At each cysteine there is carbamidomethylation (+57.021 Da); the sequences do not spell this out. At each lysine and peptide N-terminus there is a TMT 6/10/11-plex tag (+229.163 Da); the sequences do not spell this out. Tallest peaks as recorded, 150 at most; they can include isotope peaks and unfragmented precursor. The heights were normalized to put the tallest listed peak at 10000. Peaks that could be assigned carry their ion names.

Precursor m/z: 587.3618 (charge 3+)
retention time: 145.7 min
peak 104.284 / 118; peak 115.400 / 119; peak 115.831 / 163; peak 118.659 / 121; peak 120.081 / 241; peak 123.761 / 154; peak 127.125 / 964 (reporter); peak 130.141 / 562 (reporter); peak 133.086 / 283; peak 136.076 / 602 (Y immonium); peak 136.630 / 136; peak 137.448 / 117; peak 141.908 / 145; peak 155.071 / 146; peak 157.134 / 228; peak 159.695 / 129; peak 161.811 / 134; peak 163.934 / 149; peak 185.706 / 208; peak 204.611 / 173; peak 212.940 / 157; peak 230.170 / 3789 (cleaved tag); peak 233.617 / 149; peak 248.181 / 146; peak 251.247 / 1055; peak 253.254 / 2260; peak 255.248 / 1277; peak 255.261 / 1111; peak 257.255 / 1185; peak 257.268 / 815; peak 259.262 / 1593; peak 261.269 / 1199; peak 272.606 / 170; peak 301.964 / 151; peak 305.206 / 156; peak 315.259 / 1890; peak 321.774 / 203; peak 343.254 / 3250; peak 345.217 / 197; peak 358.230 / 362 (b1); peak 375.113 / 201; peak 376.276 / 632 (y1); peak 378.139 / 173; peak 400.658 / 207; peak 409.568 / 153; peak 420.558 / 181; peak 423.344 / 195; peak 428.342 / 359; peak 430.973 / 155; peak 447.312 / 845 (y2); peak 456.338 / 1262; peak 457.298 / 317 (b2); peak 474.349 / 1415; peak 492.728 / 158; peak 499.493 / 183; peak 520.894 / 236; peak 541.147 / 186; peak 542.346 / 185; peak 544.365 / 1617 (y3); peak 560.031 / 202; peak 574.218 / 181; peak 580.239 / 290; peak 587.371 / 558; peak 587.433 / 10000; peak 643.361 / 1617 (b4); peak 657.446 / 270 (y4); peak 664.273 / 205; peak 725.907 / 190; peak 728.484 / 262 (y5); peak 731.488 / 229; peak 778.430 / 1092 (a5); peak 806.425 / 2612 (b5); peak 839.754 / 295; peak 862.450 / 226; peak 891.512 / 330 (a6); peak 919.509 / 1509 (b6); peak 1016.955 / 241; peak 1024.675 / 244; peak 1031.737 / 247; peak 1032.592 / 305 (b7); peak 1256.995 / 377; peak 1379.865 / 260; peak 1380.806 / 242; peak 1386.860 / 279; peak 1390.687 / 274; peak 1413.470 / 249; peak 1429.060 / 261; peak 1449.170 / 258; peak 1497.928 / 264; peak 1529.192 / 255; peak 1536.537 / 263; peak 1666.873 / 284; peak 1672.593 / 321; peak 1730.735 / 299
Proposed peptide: QVEGYILALPAK
Match probability: 99%
Not ruled out: none
PTMs: only the fixed ones | Intensity explained: 30% | Bonds covered: 10 of 11 | Protein match: Sphingosine-1-phosphate lyase 1 (MGAL_10B073146, A0A8B6EIK1) | Protein's organism: Mytilus galloprovincialis

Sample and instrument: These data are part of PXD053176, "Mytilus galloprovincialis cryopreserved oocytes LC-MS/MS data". Source organism: Mytilus galloprovincialis. Experimental condition: material: oocytes; multiplexed conditions: seawater control, DMSO 1.5 M, ethylene glycol 1.5 M, each cryoprotectant with flash freezing or monitored slow freezing; fraction: 6. The proteins underwent trypsin digestion. Instrument | LTQ Orbitrap Elite.